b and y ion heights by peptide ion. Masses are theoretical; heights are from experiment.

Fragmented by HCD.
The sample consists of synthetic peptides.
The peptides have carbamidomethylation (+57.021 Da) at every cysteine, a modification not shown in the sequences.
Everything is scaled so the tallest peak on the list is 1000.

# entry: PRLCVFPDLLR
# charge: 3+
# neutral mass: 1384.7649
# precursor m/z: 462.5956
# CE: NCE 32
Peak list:
mz=175.119 int=90 y1, mz=254.161 int=24 b2, mz=264.142 int=158 b4++, mz=288.203 int=22 y2, mz=307.187 int=166 y5++, mz=313.676 int=26 b5++, mz=367.245 int=14 b3, mz=380.721 int=11 y6++, mz=387.210 int=2 b6++, mz=401.287 int=249 y3
mz=516.314 int=183 y4, mz=527.276 int=330 b4, mz=613.367 int=1000 y5, mz=626.344 int=476 b5, mz=644.863 int=6 y10++, mz=760.435 int=65 y6, mz=773.413 int=91 b6, mz=859.504 int=3 y7, mz=985.492 int=3 b8

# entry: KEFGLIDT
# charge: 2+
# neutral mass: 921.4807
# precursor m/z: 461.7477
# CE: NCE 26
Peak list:
mz=120.066 int=620 y1, mz=235.092 int=812 y2, mz=258.145 int=66 b2, mz=344.705 int=13 b6++, mz=348.177 int=71 y3, mz=402.219 int=25 b7++, mz=405.213 int=93 b3, mz=462.235 int=85 b4, mz=575.319 int=818 b5, mz=665.350 int=18 y6
mz=688.403 int=1000 b6, mz=803.430 int=664 b7

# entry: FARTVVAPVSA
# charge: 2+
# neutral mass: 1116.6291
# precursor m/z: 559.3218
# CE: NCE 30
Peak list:
mz=177.087 int=629 y2, mz=276.155 int=11 y3, mz=288.169 int=6 b5++, mz=337.703 int=11 b6++, mz=373.208 int=314 y4, mz=375.214 int=11 b3, mz=421.748 int=467 b8++, mz=444.245 int=87 y5, mz=471.282 int=26 b9++, mz=476.262 int=7 b4
mz=514.798 int=32 b10++, mz=543.314 int=9 y6, mz=575.330 int=40 b5, mz=674.398 int=196 b6, mz=743.430 int=31 y8, mz=745.436 int=1000 b7, mz=842.488 int=9 b8, mz=941.557 int=511 b9, mz=1028.589 int=13 b10

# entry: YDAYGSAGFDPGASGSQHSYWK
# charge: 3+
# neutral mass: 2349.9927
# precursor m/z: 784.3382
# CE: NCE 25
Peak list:
mz=147.113 int=63 y1, mz=279.098 int=757 b2, mz=333.192 int=80 y2, mz=350.135 int=833 b3, mz=513.198 int=82 b4, mz=540.249 int=28 y9++, mz=583.287 int=80 y4, mz=652.805 int=932 y12++, mz=657.251 int=31 b6, mz=710.318 int=213 y13++
mz=720.346 int=53 y5, mz=728.289 int=71 b7, mz=783.852 int=81 y14++, mz=812.363 int=449 y15++, mz=847.882 int=335 y16++, mz=891.398 int=276 y17++, mz=919.908 int=1000 y18++, mz=935.437 int=26 y7, mz=992.458 int=123 y8, mz=1001.440 int=382 y19++
mz=1036.958 int=137 y20++, mz=1079.490 int=137 y9, mz=1094.472 int=122 y21++, mz=1150.528 int=41 y10, mz=1207.549 int=42 y11, mz=1304.602 int=431 y12, mz=1419.629 int=69 y13

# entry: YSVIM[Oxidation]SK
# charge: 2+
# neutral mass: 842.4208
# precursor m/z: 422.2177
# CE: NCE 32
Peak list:
mz=147.113 int=334 y1, mz=234.145 int=354 y2, mz=251.103 int=354 b2, mz=381.180 int=729 y3, mz=494.264 int=759 y4, mz=593.333 int=662 y5, mz=680.365 int=1000 y6

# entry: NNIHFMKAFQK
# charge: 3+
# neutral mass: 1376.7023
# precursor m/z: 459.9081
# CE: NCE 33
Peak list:
mz=147.113 int=1000 y1, mz=229.093 int=193 b2, mz=275.171 int=176 y2, mz=342.177 int=128 b3, mz=422.240 int=223 y3, mz=450.244 int=139 y7++, mz=493.277 int=643 y4, mz=518.773 int=795 y8++, mz=575.315 int=167 y9++, mz=621.372 int=136 y5
mz=632.337 int=144 y10++, mz=752.412 int=167 y6, mz=899.481 int=594 y7

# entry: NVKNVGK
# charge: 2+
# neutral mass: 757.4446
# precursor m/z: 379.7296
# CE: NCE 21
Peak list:
mz=147.113 int=128 y1, mz=204.134 int=102 y2, mz=214.119 int=250 b2, mz=273.174 int=24 y5++, mz=303.203 int=33 y3, mz=306.677 int=6 b6++, mz=322.708 int=203 y6++, mz=342.214 int=43 b3, mz=417.246 int=183 y4, mz=456.257 int=30 b4
mz=545.341 int=1000 y5, mz=555.325 int=78 b5, mz=612.346 int=79 b6, mz=644.409 int=141 y6

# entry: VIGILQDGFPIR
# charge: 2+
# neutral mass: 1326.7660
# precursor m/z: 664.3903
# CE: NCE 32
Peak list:
mz=175.119 int=94 y1, mz=213.160 int=427 b2, mz=270.181 int=763 b3, mz=288.203 int=14 y2, mz=383.265 int=187 b4, mz=385.256 int=304 y3, mz=416.719 int=20 y7++, mz=473.261 int=35 y8++, mz=496.349 int=22 b5, mz=532.324 int=47 y4
mz=589.346 int=621 y5, mz=614.856 int=17 y11++, mz=624.408 int=4 b6, mz=704.373 int=397 y6, mz=832.431 int=638 y7, mz=945.515 int=979 y8, mz=1058.599 int=86 y9, mz=1115.621 int=1000 y10, mz=1228.705 int=30 y11

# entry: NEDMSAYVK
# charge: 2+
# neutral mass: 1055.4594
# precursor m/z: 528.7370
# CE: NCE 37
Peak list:
mz=147.113 int=981 y1, mz=244.093 int=515 b2, mz=246.181 int=882 y2, mz=349.681 int=18 y6++, mz=359.120 int=259 b3, mz=409.245 int=676 y3, mz=480.282 int=553 y4, mz=567.314 int=1000 y5, mz=698.354 int=510 y6, mz=813.381 int=544 y7
mz=942.424 int=57 y8

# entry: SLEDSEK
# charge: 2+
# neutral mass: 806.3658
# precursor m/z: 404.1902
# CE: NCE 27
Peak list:
mz=147.113 int=788 y1, mz=201.123 int=227 b2, mz=330.166 int=78 b3, mz=360.674 int=63 y6++, mz=363.187 int=160 y3, mz=478.214 int=208 y4, mz=607.257 int=1000 y5, mz=720.341 int=211 y6

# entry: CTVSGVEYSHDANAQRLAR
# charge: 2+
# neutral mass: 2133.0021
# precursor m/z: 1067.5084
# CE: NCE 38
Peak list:
mz=175.119 int=1000 y1, mz=246.156 int=172 y2, mz=262.086 int=945 b2, mz=361.154 int=209 b3, mz=505.208 int=165 b5, mz=899.517 int=842 y8, mz=1235.500 int=215 b11

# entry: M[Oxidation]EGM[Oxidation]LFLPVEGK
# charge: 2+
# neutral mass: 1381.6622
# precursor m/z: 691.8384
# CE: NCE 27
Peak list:
mz=147.113 int=43 y1, mz=204.134 int=207 y2, mz=277.085 int=211 b2, mz=333.177 int=173 y3, mz=334.107 int=114 b3, mz=432.245 int=34 y4, mz=481.142 int=173 b4, mz=525.289 int=6 y9++, mz=529.298 int=1000 y5, mz=553.799 int=5 y10++
mz=594.226 int=92 b5, mz=618.321 int=11 y11++, mz=642.382 int=300 y6, mz=741.295 int=115 b6, mz=789.451 int=376 y7, mz=854.379 int=163 b7, mz=902.535 int=222 y8, mz=1049.570 int=79 y9, mz=1106.591 int=233 y10, mz=1179.542 int=29 b10
mz=1235.634 int=36 y11

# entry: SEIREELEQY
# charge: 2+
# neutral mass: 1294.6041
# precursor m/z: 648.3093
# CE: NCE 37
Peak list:
mz=182.081 int=434 y1, mz=217.082 int=225 b2, mz=310.140 int=48 y2, mz=372.680 int=31 b6++, mz=486.267 int=101 b4, mz=615.310 int=100 b5, mz=744.352 int=1000 b6, mz=857.436 int=482 b7, mz=986.479 int=670 b8, mz=1079.537 int=39 y8
mz=1114.537 int=153 b9